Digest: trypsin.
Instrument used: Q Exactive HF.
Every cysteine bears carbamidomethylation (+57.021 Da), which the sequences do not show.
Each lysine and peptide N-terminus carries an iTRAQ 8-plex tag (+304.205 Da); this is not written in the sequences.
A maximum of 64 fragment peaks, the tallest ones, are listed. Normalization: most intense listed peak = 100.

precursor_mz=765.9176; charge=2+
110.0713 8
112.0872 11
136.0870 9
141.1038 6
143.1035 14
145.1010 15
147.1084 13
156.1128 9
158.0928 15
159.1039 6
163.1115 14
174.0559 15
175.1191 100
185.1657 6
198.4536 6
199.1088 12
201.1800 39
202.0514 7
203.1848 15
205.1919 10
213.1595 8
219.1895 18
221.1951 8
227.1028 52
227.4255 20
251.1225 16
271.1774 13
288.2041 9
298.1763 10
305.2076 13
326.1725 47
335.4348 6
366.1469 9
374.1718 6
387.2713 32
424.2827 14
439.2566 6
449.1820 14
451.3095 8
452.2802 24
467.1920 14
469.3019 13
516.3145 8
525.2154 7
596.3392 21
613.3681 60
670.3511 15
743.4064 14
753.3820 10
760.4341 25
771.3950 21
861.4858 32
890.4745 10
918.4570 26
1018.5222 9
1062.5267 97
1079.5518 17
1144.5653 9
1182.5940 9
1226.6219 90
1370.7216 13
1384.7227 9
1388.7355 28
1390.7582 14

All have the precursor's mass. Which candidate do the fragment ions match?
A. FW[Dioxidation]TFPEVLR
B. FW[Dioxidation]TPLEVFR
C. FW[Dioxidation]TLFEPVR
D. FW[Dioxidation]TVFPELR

Choose A, FW[Dioxidation]TFPEVLR.

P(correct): 90%
What each peak is:
175.12	y1
1062.53	y8-NH3
613.37	y5
227.10	internal-PE
326.17	internal-PEV
387.27	y3
861.49	y7
918.46	b4
760.43	y6
452.28	b1
771.40	b3
596.34	y5-NH3
1079.55	y8
670.35	b2
158.09	y1-NH3
449.18	internal-W[Dioxidation]TF-H2O
743.41	a3
467.19	internal-W[Dioxidation]TF
424.28	a1
271.18	y2-NH3
199.11	internal-PE-CO
112.09	Imm-R-NH3
753.38	b3-H2O
890.47	a4
1144.57	b6
288.20	y2
213.16	internal-VL
516.31	y4
185.17	internal-VL-CO
374.17	internal-FPE
439.26	internal-PEVL